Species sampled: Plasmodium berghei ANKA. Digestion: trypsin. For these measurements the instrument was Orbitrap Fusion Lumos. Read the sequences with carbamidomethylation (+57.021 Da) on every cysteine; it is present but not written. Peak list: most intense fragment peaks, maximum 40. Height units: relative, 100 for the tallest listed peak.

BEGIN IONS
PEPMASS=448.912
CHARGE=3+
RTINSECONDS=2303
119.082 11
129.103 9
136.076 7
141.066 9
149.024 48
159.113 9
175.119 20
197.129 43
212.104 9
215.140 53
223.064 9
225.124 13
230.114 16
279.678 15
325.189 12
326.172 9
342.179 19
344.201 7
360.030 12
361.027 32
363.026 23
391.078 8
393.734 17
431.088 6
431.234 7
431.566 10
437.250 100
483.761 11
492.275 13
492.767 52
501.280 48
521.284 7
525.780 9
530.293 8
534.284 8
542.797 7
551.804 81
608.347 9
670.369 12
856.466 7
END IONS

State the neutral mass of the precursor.
The m/z less the proton mass (1.00728), all multiplied by 3, is 1343.714 Da.

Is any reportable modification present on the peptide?
No, nothing to report.

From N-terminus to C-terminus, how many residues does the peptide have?
A total of 11 residues.

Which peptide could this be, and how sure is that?
ELTQSVENLRR
Conf.: confident

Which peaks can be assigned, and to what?
175.12: y1
212.10: internal-TQ-H2O
215.14: a2
225.12: b2-H2O
230.11: internal-TQ
279.68: y4++
326.17: b3-H2O
344.20: y5++
393.73: y6++
437.25: y7++
492.28: y8-H2O++
492.77: y8-NH3++
501.28: y8++
542.80: y9-H2O++
551.80: y9++
608.35: y10++
670.37: y5-NH3
856.47: y7-NH3

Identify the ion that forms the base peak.
m/z 437.250 = y7++; the last 7 residues (SVENLRR), charge 2+.